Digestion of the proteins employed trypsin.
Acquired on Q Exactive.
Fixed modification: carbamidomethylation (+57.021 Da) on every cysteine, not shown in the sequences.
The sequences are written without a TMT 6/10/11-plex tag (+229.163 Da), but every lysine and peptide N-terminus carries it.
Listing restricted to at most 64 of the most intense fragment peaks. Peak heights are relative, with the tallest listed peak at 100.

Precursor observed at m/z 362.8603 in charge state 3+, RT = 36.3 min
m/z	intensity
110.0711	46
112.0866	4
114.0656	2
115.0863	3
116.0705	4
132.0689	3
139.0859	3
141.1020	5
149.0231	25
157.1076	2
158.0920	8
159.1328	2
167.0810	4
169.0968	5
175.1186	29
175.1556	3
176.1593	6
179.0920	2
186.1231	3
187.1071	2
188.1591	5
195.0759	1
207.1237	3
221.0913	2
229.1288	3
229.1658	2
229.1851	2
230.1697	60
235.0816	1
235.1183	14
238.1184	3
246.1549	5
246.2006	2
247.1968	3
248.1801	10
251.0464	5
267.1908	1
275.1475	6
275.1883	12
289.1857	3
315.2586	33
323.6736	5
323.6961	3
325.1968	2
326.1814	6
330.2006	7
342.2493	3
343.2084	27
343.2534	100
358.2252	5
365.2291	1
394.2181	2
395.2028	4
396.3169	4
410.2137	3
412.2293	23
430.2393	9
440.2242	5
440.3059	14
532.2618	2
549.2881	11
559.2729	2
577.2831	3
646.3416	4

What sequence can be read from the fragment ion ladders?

The precursor sits at m/z 362.8603 with charge 3+, so the neutral mass is 1085.559 Da.

With water plus a proton (19.018) as the starting point, the y ladder from the C-terminus reads:
y1 175.1186: +156.1008 = R
y2 246.1549: +71.0363 = A
y3 343.2084: +97.0535 = P
Beyond the last y ion, up to the whole peptide (MH+): 743.36 = a gap of unknown composition

Take a proton (1.007) as the start and read the b series from the N-terminus:
b1 343.2534: +342.2461 = L/I with the terminal +229.16
b2 440.3059: +97.0525 = P

From b 440.3059, y 343.2084 and the neutral mass: 304.06 = a gap of unknown composition

Combined: LP{304.06}PAR. These steps give only the mass of each gap. Read L as L or I.

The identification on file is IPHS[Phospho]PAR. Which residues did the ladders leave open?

HS[Phospho] accounts for the 304.06 gap (calc. 304.057).
Peptide mass: 1085.559 Da (calculated).

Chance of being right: 99%
Assignments:
ion	m/z
imm. H	110.0711
imm. R-NH3	112.0866
int PA-CO	141.1020
y1-H2O	157.1076
y1-NH3	158.0920
int PA	169.0968
y1	175.1186
int PH-CO	207.1237
y2-NH3	229.1288
intact tag	230.1697
int PH	235.1183
y2	246.1549
y5-H3PO4^2+	275.1475
b3^2+	289.1857
a1	315.2586
y6-H3PO4^2+	323.6736
b4-H3PO4^2+	323.6961
y3-H2O	325.1968
y3-NH3	326.1814
precursor-H3PO4^3+	330.2006
y3	343.2084
b1	343.2534
y4-H3PO4	412.2293
b2	440.3059
y5-H3PO4	549.2881
y6-H3PO4	646.3416